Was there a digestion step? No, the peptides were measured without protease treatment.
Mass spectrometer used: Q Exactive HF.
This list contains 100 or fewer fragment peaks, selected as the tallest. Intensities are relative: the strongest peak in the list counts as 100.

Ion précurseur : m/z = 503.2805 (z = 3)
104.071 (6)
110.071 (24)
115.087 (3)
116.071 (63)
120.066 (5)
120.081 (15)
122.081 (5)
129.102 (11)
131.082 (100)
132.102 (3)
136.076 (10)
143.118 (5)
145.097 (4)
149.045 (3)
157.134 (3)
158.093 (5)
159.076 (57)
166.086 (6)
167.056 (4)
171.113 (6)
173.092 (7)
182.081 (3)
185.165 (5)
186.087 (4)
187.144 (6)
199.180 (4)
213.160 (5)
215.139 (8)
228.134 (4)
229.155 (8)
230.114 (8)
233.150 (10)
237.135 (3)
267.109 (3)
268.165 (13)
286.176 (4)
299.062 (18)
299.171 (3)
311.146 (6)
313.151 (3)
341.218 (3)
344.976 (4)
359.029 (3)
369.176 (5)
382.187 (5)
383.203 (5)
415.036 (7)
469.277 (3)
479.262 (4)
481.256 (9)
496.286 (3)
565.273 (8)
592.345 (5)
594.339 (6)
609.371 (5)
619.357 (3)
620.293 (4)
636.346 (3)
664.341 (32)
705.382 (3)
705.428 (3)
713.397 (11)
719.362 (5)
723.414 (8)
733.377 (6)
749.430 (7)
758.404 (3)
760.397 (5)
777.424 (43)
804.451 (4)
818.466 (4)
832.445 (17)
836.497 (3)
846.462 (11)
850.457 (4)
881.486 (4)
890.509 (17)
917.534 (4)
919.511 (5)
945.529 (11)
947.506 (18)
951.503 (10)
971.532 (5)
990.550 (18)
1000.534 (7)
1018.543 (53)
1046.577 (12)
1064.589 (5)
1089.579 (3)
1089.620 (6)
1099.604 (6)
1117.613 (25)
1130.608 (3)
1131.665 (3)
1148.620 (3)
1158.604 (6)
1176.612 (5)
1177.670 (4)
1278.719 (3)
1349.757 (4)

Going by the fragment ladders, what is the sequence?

Precursor (3+) at m/z 503.2805: neutral mass 1506.820 Da.

y ladder from the C-terminus, baseline water + proton = 19.018:
y1 120.066: +101.048 = T
y2 233.150: +113.084 = L/I
y4 469.277: +236.127 = possibly H + V (order not shown)
y6 713.397: +244.120 = possibly F + P, or L/I + M (order not shown)
y7 850.457: +137.060 = H
y8 951.503: +101.046 = T
y9 1064.589: +113.086 = L/I
y10 1177.670: +113.081 = L/I
y11 1278.719: +101.049 = T
y12 1349.757: +71.038 = A
MH+ minus the last y ion: 158.07 = possibly A + S, or G + T (order not shown)

From a start of one proton (1.007), the b ions read from the N-terminal end:
b2 159.076: +158.069 = possibly A + S, or G + T (order not shown)
b3 230.114: +71.038 = A
b? 1176.612: +946.498 = a gap, not read here
Delta mass, final b ion to full peptide (MH+ minus water): 313.20 = a gap, not read here

b 1176.612 plus y 469.277 differs from the neutral mass plus two protons by 137.05 = H
b 1176.612 plus y 233.150 differs from the neutral mass plus two protons by 99.07 = V

Combined: <gap 158.069>ATLLTH<gap 244.120>HVLT. These steps give only the mass of each gap. L is written for L/I.

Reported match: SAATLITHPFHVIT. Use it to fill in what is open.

SA weighs 158.069, for the gap of 158.069.
PF weighs 244.121, for the gap of 244.120.
Whole peptide: calculated 1506.819 Da, measured 1506.820.

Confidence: 99%
Ions assigned: 120.066 is y1, 233.150 is y2, 469.277 is y4, 713.397 is y6, 850.457 is y7, 951.503 is y8, 1064.589 is y9, 1177.670 is y10, 1278.719 is y11, 1349.757 is y12, 159.076 is b2, 230.114 is b3, 1176.612 is b11, 215.139 is y2-H2O, 832.445 is y7-H2O, 1046.577 is y9-H2O, 313.151 is b4-H2O, 777.424 is b8-H2O, 1158.604 is b11-H2O, 131.082 is a2, 1148.620 is a11, 268.165 is int(ATL-H2O), 286.176 is int(ATL), 382.187 is int(HPF), 481.256 is int(PFHV), 594.339 is int(PFHVI), 110.071 is H immonium, 120.081 is F immonium
Probable second peptide in the scan: VAINLIVQH (2+), giving 171.113 is b2, 383.203 is y3, 496.286 is y4, 609.371 is y5, 723.414 is y6, 836.497 is y7